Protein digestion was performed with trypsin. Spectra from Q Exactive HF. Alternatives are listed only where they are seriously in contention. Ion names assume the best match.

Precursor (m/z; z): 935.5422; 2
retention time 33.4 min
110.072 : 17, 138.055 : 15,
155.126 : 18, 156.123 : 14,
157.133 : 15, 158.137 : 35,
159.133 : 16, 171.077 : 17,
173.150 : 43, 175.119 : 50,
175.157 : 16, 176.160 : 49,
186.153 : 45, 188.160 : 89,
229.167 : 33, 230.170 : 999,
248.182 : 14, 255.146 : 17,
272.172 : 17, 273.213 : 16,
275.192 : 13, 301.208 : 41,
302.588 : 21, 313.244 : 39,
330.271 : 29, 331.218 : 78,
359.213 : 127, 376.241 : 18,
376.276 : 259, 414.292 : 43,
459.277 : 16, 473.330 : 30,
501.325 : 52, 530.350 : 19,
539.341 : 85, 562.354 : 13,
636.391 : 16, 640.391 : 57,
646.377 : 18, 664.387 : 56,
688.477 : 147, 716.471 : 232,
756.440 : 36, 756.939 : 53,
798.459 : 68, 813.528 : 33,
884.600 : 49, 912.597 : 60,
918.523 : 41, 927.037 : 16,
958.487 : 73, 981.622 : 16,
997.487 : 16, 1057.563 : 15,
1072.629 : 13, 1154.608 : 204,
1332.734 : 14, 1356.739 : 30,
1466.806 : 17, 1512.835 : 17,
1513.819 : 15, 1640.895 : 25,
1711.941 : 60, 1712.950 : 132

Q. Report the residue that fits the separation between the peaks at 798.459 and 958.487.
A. The interval measures 160.028 and matches cysteine (C) with carbamidomethylation, residue mass 160.031.

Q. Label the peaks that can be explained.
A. 230.170 [intact tag]; 331.218 [a1+]; 359.213 [b1+]; 376.276 [y1+]; 539.341 [y2+]; 640.391 [y3+]; 688.477 [a2+]; 716.471 [b2+]; 756.440 [y9++]; 756.939 [y9++ isotope]; 798.459 [y5+]; 813.528 [b3+]; 884.600 [a4+]; 912.597 [b4+]; 927.037 [precursor-NH3++]; 958.487 [y6+]; 1057.563 [y7+]; 1072.629 [b5+]; 1154.608 [y8+]

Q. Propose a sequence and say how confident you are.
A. [TMT6plex]-EK[TMT6plex]PVC[Carbamidomethyl]GTTYK[TMT6plex] - 99%

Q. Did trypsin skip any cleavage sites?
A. Count: 0.